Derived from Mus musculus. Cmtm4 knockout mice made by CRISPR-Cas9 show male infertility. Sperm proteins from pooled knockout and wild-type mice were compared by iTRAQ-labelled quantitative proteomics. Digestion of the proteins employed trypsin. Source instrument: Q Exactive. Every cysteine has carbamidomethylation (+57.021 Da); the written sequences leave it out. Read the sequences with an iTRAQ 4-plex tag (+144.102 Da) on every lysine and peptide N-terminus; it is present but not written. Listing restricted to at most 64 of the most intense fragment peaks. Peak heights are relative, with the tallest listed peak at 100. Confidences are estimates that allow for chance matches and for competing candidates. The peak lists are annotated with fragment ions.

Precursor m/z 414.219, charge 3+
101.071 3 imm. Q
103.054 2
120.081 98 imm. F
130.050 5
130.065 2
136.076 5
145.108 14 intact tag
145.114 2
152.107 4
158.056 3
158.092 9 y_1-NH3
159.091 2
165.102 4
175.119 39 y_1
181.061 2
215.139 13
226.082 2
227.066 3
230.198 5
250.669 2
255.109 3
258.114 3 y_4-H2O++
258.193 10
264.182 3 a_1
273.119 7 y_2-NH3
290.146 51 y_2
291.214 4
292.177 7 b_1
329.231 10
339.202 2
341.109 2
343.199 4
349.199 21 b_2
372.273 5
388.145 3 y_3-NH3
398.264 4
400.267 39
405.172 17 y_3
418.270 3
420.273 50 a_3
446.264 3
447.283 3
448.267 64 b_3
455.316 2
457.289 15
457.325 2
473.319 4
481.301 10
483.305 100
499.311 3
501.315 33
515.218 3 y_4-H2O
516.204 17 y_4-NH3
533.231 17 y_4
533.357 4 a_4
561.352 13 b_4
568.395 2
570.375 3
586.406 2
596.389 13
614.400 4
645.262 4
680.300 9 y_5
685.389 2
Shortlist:
#1 FGVLFQDDR (prob. 99%)
Theoretical neutral mass: 1239.6370 Da
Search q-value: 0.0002
Order not shown by the fragments: none